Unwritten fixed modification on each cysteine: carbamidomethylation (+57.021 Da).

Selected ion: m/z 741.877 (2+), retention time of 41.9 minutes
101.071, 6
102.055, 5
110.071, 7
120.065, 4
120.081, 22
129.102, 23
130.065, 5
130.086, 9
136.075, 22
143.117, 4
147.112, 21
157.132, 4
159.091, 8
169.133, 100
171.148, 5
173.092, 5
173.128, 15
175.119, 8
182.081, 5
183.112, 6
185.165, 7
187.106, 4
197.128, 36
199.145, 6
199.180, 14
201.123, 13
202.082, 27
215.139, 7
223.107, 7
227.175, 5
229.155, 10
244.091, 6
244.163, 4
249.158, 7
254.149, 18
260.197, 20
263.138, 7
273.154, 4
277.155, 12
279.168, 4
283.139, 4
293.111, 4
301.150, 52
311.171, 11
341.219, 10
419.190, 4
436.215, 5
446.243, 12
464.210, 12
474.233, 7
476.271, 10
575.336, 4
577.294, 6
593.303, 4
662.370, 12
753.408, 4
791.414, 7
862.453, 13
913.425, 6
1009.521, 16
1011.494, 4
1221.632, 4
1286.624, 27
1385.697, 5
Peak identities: 147.112 -> y1 +K; 260.197 -> y2 +L; 476.271 -> y4 +TD; 575.336 -> y5 +V; 662.370 -> y6 +S; 791.414 -> y7 +E; 862.453 -> y8 +A; 1009.521 -> y9 +F; 1286.624 -> y12 +GGY; 1385.697 -> y13 +V; 197.128 -> b2 +PV; 254.149 -> b3 +G; 311.171 -> b4 +G; 474.233 -> b5 +Y; 129.102 -> y1-H2O; 130.086 -> y1-NH3; 169.133 -> a2; 173.128 -> int VT-CO; 183.112 -> int VT-H2O; 187.106 -> int SV; 201.123 -> int VT; 102.055 -> Imm-E; 120.081 -> Imm-F; 136.075 -> Imm-Y
Matches:
1) PVGGYFAESVTDLK (0.99)
Elemental formula: C68H103N15O22
Intensity explained: 57%
Cleavages seen: 12 of 13
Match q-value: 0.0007
Neutral mass: 1481.739 Da
Residues the ladder does not order: T11-D12

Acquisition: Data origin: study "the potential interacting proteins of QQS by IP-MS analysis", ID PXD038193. Sampled organism(s): Arabidopsis thaliana. Recorded for this sample: material: anthers; time: flower stage 12-15; genotype: QQS overexpression (35S:QQS-Flag); extract: anti-FLAG immunoprecipitation. Digestion enzyme: trypsin. MS/MS on LTQ, fragmentation by HCD.